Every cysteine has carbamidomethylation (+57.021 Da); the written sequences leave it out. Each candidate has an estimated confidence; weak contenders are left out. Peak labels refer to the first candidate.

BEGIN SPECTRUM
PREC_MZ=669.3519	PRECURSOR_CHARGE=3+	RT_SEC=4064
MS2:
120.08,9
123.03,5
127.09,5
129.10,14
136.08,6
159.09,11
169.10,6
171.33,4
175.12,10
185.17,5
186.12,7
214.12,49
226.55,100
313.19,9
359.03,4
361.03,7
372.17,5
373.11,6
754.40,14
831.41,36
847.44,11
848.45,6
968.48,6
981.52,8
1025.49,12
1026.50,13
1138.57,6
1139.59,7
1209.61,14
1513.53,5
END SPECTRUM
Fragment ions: {"175.12": "y1", "831.41": "y8", "968.48": "y9", "1025.49": "y10", "1138.57": "y11", "1209.61": "y12", "754.40": "y16^2", "847.44": "y17^2", "214.12": "b2", "313.19": "b3", "186.12": "a2", "372.17": "int(WGGA)", "159.09": "imm(W)", "1026.50": "y10 M+1"}
Assignment: VNVWGGAIALGHPLGCTGAR
Chance of being right: 0.90
Other candidates: nothing close
Mods: only the fixed ones
Chemical formula: C88H140N28O24S
Intensity explained: 51%
Bonds covered: 9 of 19
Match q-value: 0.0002
Order not shown by the fragments: V1-N2, G5-I8, P13-A19

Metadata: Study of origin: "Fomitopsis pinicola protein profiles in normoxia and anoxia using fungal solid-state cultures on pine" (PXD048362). This sample is of Fomitopsis pinicola origin. Enzyme used for proteolysis: trypsin. These spectra were measured on Orbitrap Exploris 480.